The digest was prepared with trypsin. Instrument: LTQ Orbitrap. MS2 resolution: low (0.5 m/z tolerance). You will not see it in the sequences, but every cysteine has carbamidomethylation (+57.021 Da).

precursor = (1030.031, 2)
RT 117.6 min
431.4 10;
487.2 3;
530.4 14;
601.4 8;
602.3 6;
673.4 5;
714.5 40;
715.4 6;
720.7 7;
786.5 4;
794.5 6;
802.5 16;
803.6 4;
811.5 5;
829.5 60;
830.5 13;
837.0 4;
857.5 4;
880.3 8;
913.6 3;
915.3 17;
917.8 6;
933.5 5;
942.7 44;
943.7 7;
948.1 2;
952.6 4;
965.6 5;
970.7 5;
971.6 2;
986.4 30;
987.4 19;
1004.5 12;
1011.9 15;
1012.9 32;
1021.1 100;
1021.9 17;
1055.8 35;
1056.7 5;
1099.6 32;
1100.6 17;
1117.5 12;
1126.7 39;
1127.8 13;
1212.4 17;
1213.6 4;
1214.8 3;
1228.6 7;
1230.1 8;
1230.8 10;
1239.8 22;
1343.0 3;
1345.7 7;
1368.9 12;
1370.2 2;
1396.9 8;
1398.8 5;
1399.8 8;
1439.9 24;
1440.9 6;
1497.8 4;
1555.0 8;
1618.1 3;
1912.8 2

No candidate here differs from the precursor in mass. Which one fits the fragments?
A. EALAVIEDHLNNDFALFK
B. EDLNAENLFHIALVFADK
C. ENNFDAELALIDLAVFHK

ENNFDAELALIDLAVFHK, choice C. The matched b and y ions number 2 for A, 4 for B and 20 for C.

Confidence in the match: 99%
Assignments:
m/z 431.4: y3
m/z 530.4: y4
m/z 601.4: y5
m/z 714.5: y6
m/z 829.5: y7
m/z 942.7: y8
m/z 1055.8: y9
m/z 1126.7: y10
m/z 1239.8: y11
m/z 1368.9: y12
m/z 1439.9: y13
m/z 720.7: y13^2
m/z 1555.0: y14
m/z 965.6: y17^2
m/z 933.5: b8
m/z 1004.5: b9
m/z 1117.5: b10
m/z 1230.8: b11
m/z 1345.7: b12
m/z 811.5: y7-18
m/z 487.2: b4-18
m/z 673.4: b6-18
m/z 802.5: b7-18
m/z 1099.6: b10-18
m/z 1021.1: precursor-18^2
m/z 715.4: y6 13C
m/z 803.6: b7-18 13C
m/z 830.5: y7 13C
m/z 943.7: y8 13C
m/z 1056.7: y9 13C
m/z 1127.8: y10 13C